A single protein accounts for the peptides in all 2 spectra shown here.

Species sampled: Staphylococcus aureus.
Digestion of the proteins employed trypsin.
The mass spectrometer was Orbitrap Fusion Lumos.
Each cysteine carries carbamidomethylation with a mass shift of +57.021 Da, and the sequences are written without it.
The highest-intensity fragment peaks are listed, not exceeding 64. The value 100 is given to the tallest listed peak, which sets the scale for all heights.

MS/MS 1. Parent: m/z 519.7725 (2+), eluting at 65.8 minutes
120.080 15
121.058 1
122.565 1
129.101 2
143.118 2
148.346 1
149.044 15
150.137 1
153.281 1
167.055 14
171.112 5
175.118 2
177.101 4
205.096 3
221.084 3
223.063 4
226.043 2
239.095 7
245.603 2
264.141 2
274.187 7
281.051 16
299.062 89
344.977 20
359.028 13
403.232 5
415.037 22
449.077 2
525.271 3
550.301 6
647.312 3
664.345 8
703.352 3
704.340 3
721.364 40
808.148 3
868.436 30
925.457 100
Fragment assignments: 120.080 = imm(F); 143.118 = a2; 171.112 = b2; 175.118 = y1; 177.101 = internal-GF-28; 205.096 = internal-GF; 274.187 = y2; 403.232 = y3; 550.301 = y4; 647.312 = y5-17; 664.345 = y5; 703.352 = y6-18; 704.340 = y6-17; 721.364 = y6; 868.436 = y7; 925.457 = y8
Candidate sequences:
* IGFGNFEVR 99%

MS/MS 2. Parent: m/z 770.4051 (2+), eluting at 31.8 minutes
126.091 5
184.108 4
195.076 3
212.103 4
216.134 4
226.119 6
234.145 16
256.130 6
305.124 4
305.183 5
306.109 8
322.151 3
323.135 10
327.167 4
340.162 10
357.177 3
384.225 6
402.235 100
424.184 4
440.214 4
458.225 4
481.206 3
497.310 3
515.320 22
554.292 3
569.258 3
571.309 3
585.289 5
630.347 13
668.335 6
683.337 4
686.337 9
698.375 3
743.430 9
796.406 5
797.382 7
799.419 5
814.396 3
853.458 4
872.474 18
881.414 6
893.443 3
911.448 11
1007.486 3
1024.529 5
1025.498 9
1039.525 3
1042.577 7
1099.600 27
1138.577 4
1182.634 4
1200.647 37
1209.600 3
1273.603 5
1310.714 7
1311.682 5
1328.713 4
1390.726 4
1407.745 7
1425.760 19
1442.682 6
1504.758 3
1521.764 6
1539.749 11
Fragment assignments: 126.091 = imm(K(ac)-17); 184.108 = a2; 195.076 = b2-17; 212.103 = b2; 216.134 = y2-18; 226.119 = internal-PQ; 234.145 = y2; 256.130 = internal-PAS; 305.183 = y3; 322.151 = b3-18; 323.135 = b3-17; 327.167 = internal-PQT; 340.162 = b3; 357.177 = internal-GK(+42.01)E; 384.225 = y4-18; 402.235 = y4; 424.184 = b4-17; 458.225 = internal-TGK(+42.01)E; 481.206 = b5-17; 497.310 = y5-18; 515.320 = y5; 554.292 = internal-PQTGK(+42.01); 630.347 = y6; 668.335 = b6; 683.337 = internal-PQTGK(+42.01)E; 743.430 = y7; 797.382 = b7; 872.474 = y8; 893.443 = b8-17; 1007.486 = b9-18; 1025.498 = b9; 1042.577 = y9; 1099.600 = y10; 1138.577 = b10; 1182.634 = y11-18; 1200.647 = y11; 1311.682 = y12-17; 1328.713 = y12; 1407.745 = y13-18; 1425.760 = y13
Candidate sequences:
* NPQTGK(+42.01)EIDIPASK 90%

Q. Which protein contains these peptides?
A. DNA-binding protein HU (hup, Q99U17).

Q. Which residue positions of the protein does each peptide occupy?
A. IGFGNFEVR (45-53), NPQTGKEIDIPASK (62-75).

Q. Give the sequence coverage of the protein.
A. Coverage: 23 of 90 residues, 26%.